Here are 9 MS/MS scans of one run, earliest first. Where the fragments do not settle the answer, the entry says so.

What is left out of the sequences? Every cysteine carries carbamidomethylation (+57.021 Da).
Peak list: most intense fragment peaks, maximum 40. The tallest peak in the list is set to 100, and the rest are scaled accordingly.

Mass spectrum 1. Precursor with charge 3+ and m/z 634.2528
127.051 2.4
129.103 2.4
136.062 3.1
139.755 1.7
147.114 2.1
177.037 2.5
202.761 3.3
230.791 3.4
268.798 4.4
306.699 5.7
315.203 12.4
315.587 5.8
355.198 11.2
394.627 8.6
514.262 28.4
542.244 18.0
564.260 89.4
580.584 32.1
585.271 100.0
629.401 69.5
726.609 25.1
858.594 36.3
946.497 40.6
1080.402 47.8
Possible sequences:
* GNDS[Phospho]DGEAESDDPEKKK (low, 55%)
* GNDSDGEAES[Phospho]DDPEKKK (very low, 5%)
Positional isomers that this scan does not fully resolve.
Marked peaks for the first candidate:
127.051 2.4 n/a
129.103 2.4 y1-H2O+
136.062 3.1 n/a
139.755 1.7 n/a
147.114 2.1 y1+
177.037 2.5 n/a
202.761 3.3 n/a
230.791 3.4 n/a
268.798 4.4 n/a
306.699 5.7 n/a
315.203 12.4 y5++
315.587 5.8 n/a
355.198 11.2 int PEK
394.627 8.6 n/a
514.262 28.4 n/a
542.244 18.0 n/a
564.260 89.4 n/a
580.584 32.1 n/a
585.271 100.0 n/a
629.401 69.5 y5+
726.609 25.1 n/a
858.594 36.3 n/a
946.497 40.6 y8+
1080.402 47.8 n/a

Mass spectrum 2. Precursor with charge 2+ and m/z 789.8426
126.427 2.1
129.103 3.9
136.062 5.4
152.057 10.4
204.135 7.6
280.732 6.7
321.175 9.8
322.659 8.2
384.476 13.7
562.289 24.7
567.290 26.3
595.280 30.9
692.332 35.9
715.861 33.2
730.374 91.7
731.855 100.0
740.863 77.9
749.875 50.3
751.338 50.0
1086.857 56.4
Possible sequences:
* AEGSLHSS[Phospho]PAGPSSSK (moderate, 75%)
* AEGSLHS[Phospho]SPAGPSSSK (very low, 15%)
Positional isomers that this scan does not fully resolve.
Protein's organism: Mus musculus
Marked peaks for the first candidate:
126.427 2.1 n/a
129.103 3.9 y1-H2O+
136.062 5.4 n/a
152.057 10.4 n/a
204.135 7.6 n/a
280.732 6.7 n/a
321.175 9.8 y3+
322.659 8.2 n/a
384.476 13.7 n/a
562.289 24.7 y6+
567.290 26.3 a6+
595.280 30.9 b6+
692.332 35.9 n/a
715.861 33.2 n/a
730.374 91.7 y8+
731.855 100.0 n/a
740.863 77.9 precursor-H3PO4++
749.875 50.3 n/a
751.338 50.0 b8-H3PO4+
1086.857 56.4 n/a

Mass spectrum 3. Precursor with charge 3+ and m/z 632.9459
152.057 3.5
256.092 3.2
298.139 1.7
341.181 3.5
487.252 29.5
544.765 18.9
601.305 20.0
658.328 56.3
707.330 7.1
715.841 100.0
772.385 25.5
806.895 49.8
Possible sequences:
* GES[Phospho]LDNLDSQRPGSWR (high, 90%)
Theoretical neutral mass: 1895.8163 Da
Intensity explained: 97%
Cleavages seen: 6 of 15
Protein's organism: Mus musculus
Marked peaks:
152.057 3.5 n/a
256.092 3.2 b3-H3PO4+
298.139 1.7 n/a
341.181 3.5 n/a
487.252 29.5 y8++
544.765 18.9 y9++
601.305 20.0 y10++
658.328 56.3 y11++
707.330 7.1 y12-NH3++
715.841 100.0 y12++
772.385 25.5 y13++
806.895 49.8 y14-H3PO4++

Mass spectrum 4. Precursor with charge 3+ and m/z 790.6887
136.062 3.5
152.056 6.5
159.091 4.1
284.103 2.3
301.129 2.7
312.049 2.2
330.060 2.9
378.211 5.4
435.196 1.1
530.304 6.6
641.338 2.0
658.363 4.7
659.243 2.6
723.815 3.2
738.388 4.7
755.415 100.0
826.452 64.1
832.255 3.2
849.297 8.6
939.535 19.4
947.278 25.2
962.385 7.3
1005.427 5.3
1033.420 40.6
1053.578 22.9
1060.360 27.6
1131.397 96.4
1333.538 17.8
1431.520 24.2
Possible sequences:
* RYDS[Phospho]DDDLAWNIAPQGLQGR (very high, 99%)
Theoretical neutral mass: 2369.0438 Da
Intensity explained: 96%
Cleavages seen: 11 of 19
Protein's organism: Mus musculus
Marked peaks:
136.062 3.5 n/a
152.056 6.5 n/a
159.091 4.1 immonium W
284.103 2.3 n/a
301.129 2.7 int WN
312.049 2.2 n/a
330.060 2.9 n/a
378.211 5.4 y7++
435.196 1.1 b3+
530.304 6.6 y5+
641.338 2.0 y6-NH3+
658.363 4.7 y6+
659.243 2.6 b10++
723.815 3.2 b12-H3PO4++
738.388 4.7 y7-NH3+
755.415 100.0 y7+
826.452 64.1 y8+
832.255 3.2 b6+
849.297 8.6 b7-H3PO4+
939.535 19.4 y9+
947.278 25.2 b7+
962.385 7.3 b8-H3PO4+
1005.427 5.3 n/a
1033.420 40.6 b9-H3PO4+
1053.578 22.9 y10+
1060.360 27.6 b8+
1131.397 96.4 b9+
1333.538 17.8 b11-H3PO4+
1431.520 24.2 b11+

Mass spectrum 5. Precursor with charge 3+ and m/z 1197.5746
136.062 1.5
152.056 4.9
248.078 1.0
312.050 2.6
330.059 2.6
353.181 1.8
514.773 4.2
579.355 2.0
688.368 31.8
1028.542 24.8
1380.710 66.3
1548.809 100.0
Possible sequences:
* SLS[Phospho]PVLPAAHGSAPASDPCFPAPSPAPAATPPEAFK (very low, 35%)
* SLSPVLPAAHGS[Phospho]APASDPCFPAPSPAPAATPPEAFK (very low, 10%)
* S[Phospho]LSPVLPAAHGSAPASDPCFPAPSPAPAATPPEAFK (very low, 10%)
* SLSPVLPAAHGSAPAS[Phospho]DPCFPAPSPAPAATPPEAFK (very low, 5%)
Positional isomers that this scan does not fully resolve.
Marked peaks for the first candidate:
136.062 1.5 n/a
152.056 4.9 n/a
248.078 1.0 n/a
312.050 2.6 n/a
330.059 2.6 n/a
353.181 1.8 int PAPS
514.773 4.2 y10++
579.355 2.0 b6-H3PO4+
688.368 31.8 y6+
1028.542 24.8 y10+
1380.710 66.3 y14+
1548.809 100.0 y16+

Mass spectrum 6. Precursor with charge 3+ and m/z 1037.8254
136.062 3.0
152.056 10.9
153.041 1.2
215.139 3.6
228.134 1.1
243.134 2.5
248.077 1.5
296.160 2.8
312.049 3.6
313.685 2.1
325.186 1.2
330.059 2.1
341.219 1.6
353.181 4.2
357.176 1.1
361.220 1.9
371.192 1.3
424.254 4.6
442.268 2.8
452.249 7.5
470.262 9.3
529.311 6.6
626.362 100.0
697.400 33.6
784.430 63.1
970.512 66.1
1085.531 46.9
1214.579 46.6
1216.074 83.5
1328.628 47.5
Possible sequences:
* ELAGVLPQVHGS[Phospho]WESLNEDWSAPPASVR (moderate, 65%)
* ELAGVLPQVHGSWES[Phospho]LNEDWSAPPASVR (very low, 25%)
Positional isomers that this scan does not fully resolve.
Protein's organism: Mus musculus
Marked peaks for the first candidate:
136.062 3.0 n/a
152.056 10.9 n/a
153.041 1.2 n/a
215.139 3.6 a2+
228.134 1.1 int QV
243.134 2.5 b2+
248.077 1.5 n/a
296.160 2.8 b3-H2O+
312.049 3.6 n/a
313.685 2.1 y6++
325.186 1.2 int PQV
330.059 2.1 n/a
341.219 1.6 int LAGV
353.181 4.2 b4-H2O+
357.176 1.1 int LNE
361.220 1.9 y3+
371.192 1.3 b4+
424.254 4.6 n/a
442.268 2.8 a5+
452.249 7.5 b5-H2O+
470.262 9.3 b5+
529.311 6.6 y5+
626.362 100.0 y6+
697.400 33.6 y7+
784.430 63.1 y8+
970.512 66.1 y9+
1085.531 46.9 y10+
1214.579 46.6 y11+
1216.074 83.5 y22-H3PO4++
1328.628 47.5 y12+

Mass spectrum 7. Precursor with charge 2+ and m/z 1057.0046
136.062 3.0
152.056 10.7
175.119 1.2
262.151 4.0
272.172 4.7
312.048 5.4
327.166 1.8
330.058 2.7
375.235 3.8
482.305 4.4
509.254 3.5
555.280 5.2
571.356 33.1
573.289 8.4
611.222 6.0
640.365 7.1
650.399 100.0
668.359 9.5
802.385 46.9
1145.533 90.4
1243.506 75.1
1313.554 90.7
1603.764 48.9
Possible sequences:
* SGSIVELLAGGGSSCS[Phospho]PVLSR (moderate, 65%)
* SGSIVELLAGGGSS[Phospho]CSPVLSR (very low, 15%)
* SGSIVELLAGGGS[Phospho]SCSPVLSR (very low, 10%)
Positional isomers that this scan does not fully resolve.
Protein's organism: Mus musculus
Marked peaks for the first candidate:
136.062 3.0 n/a
152.056 10.7 n/a
175.119 1.2 y1+
262.151 4.0 y2+
272.172 4.7 n/a
312.048 5.4 n/a
327.166 1.8 b4-H2O+
330.058 2.7 n/a
375.235 3.8 y3+
482.305 4.4 n/a
509.254 3.5 n/a
555.280 5.2 b6-H2O+
571.356 33.1 y5+
573.289 8.4 b6+
611.222 6.0 n/a
640.365 7.1 n/a
650.399 100.0 n/a
668.359 9.5 b7-H2O+
802.385 46.9 n/a
1145.533 90.4 y12-H3PO4+
1243.506 75.1 y12+
1313.554 90.7 n/a
1603.764 48.9 n/a

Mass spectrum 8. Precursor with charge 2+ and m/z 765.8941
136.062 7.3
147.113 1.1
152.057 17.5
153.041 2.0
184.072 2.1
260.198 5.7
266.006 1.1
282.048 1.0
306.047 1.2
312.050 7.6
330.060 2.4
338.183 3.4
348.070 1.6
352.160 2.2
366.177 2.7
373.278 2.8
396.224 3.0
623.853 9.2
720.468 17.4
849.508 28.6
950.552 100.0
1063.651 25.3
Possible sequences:
* VSS[Phospho]GGLTESLFILK (high, 85%)
* VS[Phospho]SGGLTESLFILK (very low, 15%)
Positional isomers that this scan does not fully resolve.
Theoretical neutral mass: 1529.7742 Da
Intensity explained: 78%
Cleavages seen: 7 of 13
Marked peaks for the first candidate:
136.062 7.3 n/a
147.113 1.1 y1+
152.057 17.5 n/a
153.041 2.0 n/a
184.072 2.1 n/a
260.198 5.7 y2+
266.006 1.1 n/a
282.048 1.0 int S[Phospho]GG
306.047 1.2 n/a
312.050 7.6 n/a
330.060 2.4 n/a
338.183 3.4 n/a
348.070 1.6 n/a
352.160 2.2 n/a
366.177 2.7 n/a
373.278 2.8 y3+
396.224 3.0 n/a
623.853 9.2 y12-H3PO4++
720.468 17.4 y6+
849.508 28.6 y7+
950.552 100.0 y8+
1063.651 25.3 y9+

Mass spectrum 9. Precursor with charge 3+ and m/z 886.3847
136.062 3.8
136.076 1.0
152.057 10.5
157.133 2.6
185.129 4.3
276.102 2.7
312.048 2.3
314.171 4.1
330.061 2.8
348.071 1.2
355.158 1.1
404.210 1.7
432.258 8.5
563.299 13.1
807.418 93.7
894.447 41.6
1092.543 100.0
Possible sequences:
* ALEYSNGIFDCQS[Phospho]PTSPFMGSLR (moderate, 70%)
* ALEYS[Phospho]NGIFDCQSPTSPFMGSLR (very low, 15%)
Positional isomers that this scan does not fully resolve.
Protein's organism: Mus musculus
Marked peaks for the first candidate:
136.062 3.8 n/a
136.076 1.0 immonium Y
152.057 10.5 n/a
157.133 2.6 a2+
185.129 4.3 b2+
276.102 2.7 int MGS
312.048 2.3 n/a
314.171 4.1 b3+
330.061 2.8 n/a
348.071 1.2 n/a
355.158 1.1 n/a
404.210 1.7 y7++
432.258 8.5 y4+
563.299 13.1 y5+
807.418 93.7 y7+
894.447 41.6 y8+
1092.543 100.0 y10+

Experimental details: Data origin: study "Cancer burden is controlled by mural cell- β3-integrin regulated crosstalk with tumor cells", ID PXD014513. In terms of species, the sample is from Mus musculus. Recorded for this sample: extract: TiO2 phosphopeptide enrichment. Digestion enzyme: trypsin. Spectrometer: Q Exactive Plus.